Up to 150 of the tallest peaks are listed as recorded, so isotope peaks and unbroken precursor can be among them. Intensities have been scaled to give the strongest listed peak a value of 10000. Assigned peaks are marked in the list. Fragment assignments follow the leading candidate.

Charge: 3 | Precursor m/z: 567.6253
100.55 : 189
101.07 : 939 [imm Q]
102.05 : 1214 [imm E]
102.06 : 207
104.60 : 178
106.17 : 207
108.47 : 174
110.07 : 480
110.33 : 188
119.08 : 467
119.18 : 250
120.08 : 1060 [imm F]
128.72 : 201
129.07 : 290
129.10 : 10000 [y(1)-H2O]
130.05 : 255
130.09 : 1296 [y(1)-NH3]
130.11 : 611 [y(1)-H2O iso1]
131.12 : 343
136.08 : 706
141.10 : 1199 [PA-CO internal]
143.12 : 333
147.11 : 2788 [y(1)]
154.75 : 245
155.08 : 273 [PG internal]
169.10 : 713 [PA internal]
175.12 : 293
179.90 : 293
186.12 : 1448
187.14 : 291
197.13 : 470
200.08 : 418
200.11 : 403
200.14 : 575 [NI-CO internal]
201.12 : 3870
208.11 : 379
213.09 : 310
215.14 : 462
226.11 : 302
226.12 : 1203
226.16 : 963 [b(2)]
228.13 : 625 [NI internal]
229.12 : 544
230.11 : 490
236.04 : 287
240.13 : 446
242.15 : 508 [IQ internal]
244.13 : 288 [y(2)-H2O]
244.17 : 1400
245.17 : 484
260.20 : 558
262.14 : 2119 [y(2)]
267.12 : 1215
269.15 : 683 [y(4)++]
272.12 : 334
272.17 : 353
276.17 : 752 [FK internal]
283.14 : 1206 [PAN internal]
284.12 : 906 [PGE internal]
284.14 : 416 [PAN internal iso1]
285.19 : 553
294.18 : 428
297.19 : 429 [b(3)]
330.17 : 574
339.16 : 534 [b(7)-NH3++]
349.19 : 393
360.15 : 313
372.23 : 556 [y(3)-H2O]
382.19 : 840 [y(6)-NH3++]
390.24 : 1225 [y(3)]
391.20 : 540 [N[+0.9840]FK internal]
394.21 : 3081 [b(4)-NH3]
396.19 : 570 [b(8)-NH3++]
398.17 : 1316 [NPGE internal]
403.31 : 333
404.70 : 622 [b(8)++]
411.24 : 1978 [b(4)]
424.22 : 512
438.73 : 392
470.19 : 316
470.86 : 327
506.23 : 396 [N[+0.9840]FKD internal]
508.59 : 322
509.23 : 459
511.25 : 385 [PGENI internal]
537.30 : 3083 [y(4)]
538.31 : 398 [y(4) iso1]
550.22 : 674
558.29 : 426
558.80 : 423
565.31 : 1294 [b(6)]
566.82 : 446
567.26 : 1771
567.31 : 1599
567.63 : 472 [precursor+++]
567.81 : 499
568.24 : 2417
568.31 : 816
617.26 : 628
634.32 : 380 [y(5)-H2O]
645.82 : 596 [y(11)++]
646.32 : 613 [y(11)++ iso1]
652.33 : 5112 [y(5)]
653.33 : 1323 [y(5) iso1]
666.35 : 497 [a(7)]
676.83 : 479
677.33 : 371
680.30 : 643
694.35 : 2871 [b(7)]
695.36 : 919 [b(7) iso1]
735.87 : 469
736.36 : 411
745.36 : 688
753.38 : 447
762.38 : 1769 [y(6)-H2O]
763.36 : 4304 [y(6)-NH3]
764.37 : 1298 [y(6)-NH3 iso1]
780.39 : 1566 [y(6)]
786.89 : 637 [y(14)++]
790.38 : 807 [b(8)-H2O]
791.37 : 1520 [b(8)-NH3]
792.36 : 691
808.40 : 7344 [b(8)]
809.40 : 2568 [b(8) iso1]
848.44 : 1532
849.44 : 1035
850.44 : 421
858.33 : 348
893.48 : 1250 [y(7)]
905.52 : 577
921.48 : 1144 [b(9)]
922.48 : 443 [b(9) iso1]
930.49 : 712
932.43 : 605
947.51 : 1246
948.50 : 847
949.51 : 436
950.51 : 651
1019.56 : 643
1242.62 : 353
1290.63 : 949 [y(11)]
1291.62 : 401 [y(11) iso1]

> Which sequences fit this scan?
KPANPGENIQN[+0.9840]FKDK - 0.99

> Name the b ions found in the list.
b2, b3, b4, b6, b7, b8 and b9.